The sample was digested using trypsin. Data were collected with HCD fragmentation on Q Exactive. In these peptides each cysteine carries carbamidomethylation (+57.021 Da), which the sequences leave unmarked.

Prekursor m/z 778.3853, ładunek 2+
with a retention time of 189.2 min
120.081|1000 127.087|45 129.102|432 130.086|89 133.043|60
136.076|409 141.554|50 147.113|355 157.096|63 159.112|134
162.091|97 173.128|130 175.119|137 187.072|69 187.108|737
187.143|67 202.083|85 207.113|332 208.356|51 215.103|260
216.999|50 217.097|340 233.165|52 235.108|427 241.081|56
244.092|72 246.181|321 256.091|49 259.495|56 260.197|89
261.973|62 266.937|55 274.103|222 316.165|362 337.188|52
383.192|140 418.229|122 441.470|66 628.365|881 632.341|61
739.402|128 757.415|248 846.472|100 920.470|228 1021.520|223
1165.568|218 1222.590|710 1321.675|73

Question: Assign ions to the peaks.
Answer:
imm F 120.081
y_1-H2O 129.102
y_1-NH3 130.086
imm Y 136.076
y_1 147.113
int(VG) 157.096
int(SV-CO) 159.112
int(SV) 187.108
int(GGS) 202.083
a_2 207.113
int(DV) 215.103
b_2-H2O 217.097
b_2 235.108
y_2 246.181
b_3-H2O 316.165
int(PIGD) 383.192
y_4 418.229
y_6 628.365
y_7-H2O 739.402
y_7 757.415
y_8 920.470
y_9 1021.520
y_11 1165.568
y_12 1222.590
y_13 1321.675

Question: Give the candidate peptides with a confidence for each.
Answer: FSVGGSTYEPIGDVK
P(correct): 0.99
Not ruled out: none

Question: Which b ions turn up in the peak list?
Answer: b2.

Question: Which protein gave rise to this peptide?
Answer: Calcium-transporting ATPase (TRIADDRAFT_28963, B3S4L8, Trichoplax adhaerens), residues 382 to 396.